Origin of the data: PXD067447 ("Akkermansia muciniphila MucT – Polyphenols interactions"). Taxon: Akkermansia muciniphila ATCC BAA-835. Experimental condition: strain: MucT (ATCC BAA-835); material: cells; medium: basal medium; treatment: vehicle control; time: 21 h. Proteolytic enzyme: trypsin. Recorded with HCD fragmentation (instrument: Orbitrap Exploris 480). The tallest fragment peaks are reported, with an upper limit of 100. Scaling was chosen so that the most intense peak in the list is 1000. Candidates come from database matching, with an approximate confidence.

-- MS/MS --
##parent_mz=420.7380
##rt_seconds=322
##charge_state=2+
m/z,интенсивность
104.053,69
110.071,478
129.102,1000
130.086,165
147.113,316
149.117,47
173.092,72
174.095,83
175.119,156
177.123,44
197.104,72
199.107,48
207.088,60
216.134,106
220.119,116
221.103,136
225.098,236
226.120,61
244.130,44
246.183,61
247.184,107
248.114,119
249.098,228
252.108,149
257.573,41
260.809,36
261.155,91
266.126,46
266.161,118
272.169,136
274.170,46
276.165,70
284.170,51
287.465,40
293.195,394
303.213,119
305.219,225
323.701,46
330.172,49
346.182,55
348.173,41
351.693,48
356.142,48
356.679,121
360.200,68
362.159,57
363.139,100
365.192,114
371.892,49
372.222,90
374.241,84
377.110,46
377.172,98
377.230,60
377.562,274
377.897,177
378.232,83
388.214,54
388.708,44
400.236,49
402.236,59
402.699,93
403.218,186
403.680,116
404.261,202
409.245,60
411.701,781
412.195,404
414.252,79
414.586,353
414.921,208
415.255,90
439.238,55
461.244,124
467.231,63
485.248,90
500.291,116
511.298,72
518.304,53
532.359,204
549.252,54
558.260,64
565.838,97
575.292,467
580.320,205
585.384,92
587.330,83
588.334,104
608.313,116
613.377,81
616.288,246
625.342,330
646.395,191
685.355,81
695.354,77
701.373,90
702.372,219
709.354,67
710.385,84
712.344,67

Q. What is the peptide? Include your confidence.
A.
  SKNHLNK, probability 99%

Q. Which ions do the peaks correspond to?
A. y1-H2O (129.10), imm(H) (110.07), y5 (625.34), y1 (147.11), b5 (580.32), y1-NH3 (130.09), y5-NH3 (608.31), b2 (216.13), y2 (261.16), y3 (374.24), y4 (511.30), b4 (467.23), a4 (439.24), b3 (330.17), b2-NH3 (199.11), y2-NH3 (244.13)

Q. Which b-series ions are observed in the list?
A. b2, b3, b4 and b5.

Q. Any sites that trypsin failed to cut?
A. The enzyme failed to cut after K2, giving a count of 1.